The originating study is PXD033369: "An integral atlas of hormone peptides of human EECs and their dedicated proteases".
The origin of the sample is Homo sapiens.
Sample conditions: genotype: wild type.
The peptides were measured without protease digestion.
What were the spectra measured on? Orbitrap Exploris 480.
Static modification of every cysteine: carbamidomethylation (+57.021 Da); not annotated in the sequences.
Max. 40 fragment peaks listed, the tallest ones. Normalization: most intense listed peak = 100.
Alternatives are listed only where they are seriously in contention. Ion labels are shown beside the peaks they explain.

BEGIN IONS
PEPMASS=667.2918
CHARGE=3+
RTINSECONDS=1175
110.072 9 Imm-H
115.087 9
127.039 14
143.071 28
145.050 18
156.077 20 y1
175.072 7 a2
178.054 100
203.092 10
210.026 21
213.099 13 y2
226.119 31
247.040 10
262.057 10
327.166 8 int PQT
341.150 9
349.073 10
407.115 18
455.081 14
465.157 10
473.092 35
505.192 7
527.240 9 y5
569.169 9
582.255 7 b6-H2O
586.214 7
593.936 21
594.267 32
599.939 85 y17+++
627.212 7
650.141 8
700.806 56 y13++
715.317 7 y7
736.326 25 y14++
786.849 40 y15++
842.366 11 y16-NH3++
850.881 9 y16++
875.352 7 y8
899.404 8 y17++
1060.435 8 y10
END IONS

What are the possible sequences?
DSPQTAPDKGQCSTWGAGH
Confidence in the match: 99%